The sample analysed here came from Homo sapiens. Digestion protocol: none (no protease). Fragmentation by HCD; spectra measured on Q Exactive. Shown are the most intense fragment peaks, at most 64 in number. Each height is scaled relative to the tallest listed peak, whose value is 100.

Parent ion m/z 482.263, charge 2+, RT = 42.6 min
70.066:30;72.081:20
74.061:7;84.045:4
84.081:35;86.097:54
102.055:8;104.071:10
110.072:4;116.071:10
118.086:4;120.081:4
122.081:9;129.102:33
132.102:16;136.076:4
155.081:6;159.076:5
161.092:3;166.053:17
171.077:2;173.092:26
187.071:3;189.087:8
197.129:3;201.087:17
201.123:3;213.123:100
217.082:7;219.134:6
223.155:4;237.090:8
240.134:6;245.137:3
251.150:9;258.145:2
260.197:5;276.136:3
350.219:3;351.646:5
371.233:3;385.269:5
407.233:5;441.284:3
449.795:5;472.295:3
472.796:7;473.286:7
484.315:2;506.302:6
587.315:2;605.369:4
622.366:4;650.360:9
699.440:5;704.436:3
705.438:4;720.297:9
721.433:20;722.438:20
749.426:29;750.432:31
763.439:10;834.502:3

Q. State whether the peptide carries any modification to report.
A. Yes. Present: oxidation on M7.

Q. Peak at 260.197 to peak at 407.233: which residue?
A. Spacing 147.036 -> methionine (M) with oxidation, residue mass 147.035.

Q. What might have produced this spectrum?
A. AEGTVVM[Oxidation]KL, 0.99

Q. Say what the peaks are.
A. y(1) at 132.102, y(2) at 260.197, y(3) at 407.233, y(4) at 506.302, y(5) at 605.369, y(7) at 763.439, b(2) at 201.087, y(4)-17^2+ at 245.137, y(7)-64 at 699.440, a(2) at 173.092, int(GTV-18) at 240.134, int(GTV) at 258.145, imm V at 72.081, imm T at 74.061, imm E-18 at 84.045, imm K-17 at 84.081, imm L/I at 86.097, imm E at 102.055

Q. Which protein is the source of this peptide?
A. Dynein regulatory complex subunit 4 (GAS8, O95995), residues 118 to 126.

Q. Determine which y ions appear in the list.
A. y1, y2, y3, y4, y5 and y7.

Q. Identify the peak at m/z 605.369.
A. m/z 605.369: y(5), the last 5 residues (VVMKL), charge 1+.